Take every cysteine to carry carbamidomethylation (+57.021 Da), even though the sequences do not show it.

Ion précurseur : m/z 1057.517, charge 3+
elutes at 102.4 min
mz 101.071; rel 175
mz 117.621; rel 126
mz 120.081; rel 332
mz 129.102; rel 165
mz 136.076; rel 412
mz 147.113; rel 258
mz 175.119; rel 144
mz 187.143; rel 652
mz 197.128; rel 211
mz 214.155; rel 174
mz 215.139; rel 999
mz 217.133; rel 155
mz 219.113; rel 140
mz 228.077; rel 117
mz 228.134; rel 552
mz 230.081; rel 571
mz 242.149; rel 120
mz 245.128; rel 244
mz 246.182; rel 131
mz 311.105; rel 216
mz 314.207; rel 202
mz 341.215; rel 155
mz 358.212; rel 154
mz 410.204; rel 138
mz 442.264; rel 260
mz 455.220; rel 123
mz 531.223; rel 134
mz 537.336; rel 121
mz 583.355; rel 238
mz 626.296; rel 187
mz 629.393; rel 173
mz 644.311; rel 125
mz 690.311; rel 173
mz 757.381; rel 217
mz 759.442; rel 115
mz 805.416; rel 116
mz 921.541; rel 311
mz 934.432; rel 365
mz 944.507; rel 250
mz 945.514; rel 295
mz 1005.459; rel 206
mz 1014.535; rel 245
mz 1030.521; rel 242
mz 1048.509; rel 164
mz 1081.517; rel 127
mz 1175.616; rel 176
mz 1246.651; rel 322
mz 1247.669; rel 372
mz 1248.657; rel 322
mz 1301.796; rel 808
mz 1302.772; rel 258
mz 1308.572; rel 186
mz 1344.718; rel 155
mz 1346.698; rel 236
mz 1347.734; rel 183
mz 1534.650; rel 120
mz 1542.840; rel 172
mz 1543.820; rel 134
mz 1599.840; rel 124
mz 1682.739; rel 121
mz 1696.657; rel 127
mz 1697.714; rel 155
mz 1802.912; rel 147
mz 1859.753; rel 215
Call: TLVQLPTSNMLLYYFDHEAPFGPEEMK
Assignment confidence: 0.90
Modified residues: none; Monoisotopic mass: 3169.5140 Da; Matched intensity: 32%; Bond coverage: 6 of 26; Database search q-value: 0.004; Taxon: Homo sapiens; Residues the ladder does not order: T1-L2, L5-A19, P20-F21, G22-M26
Peak identities:
imm(Q)	101.071
imm(F)	120.081
y1-H2O	129.102
imm(Y)	136.076
y1	147.113
a2	187.143
b2-H2O	197.128
b2	215.139
b3	314.207
int LVQ	341.215
int MLL	358.212
b4	442.264
int PTSNM	531.223
b5-H2O	537.336
y6	690.311
y8	934.432

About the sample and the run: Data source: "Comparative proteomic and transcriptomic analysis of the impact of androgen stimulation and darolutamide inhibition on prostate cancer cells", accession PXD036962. The origin of the sample is Homo sapiens. Sample details: strain: VCaP; material: prostate cancer cell line. Proteins were cut into peptides with trypsin. The instrument in this experiment was Q Exactive Plus; ions were fragmented by HCD.